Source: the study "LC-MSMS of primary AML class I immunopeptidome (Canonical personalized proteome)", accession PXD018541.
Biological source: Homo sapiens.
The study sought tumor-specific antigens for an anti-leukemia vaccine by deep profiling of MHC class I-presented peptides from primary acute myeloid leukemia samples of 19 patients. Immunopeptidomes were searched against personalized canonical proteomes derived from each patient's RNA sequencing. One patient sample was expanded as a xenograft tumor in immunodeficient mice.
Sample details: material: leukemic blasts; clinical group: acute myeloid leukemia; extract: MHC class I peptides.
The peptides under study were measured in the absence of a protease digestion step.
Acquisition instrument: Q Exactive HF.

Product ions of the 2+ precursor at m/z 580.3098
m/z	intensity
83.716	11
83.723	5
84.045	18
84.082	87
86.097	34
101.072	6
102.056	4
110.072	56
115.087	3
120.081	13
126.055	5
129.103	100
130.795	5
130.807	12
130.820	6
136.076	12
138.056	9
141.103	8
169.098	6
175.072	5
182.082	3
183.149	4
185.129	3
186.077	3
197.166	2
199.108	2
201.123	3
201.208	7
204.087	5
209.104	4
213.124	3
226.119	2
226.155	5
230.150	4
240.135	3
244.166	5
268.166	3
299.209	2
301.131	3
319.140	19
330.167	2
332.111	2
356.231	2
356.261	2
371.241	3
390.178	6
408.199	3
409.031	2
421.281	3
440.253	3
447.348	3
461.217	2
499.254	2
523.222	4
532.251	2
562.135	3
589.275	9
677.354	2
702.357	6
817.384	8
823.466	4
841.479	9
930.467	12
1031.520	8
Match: KTIDLGAAAHY [0.99]
Elemental formula: C52H82N14O16; Calculated mass: 1158.6033 Da; Precursor mass error: +1.5 ppm; Share of listed intensity explained: 49%; Organism: Homo sapiens; Order not fixed by the main ion series: none
Peak identities: 84.082: imm. K-17, 86.097: imm. L/I, 110.072: imm. H, 136.076: imm. Y, 182.082: y1, 213.124: b2-17, 230.150: b2, 301.131: y2-18, 319.140: y2, 330.167: int(TID), 390.178: y3, 440.253: b4-18, 461.217: y4, 532.251: y5, 589.275: y6, 702.357: y7, 817.384: y8, 823.466: b9-18, 841.479: b9, 930.467: y9, 1031.520: y10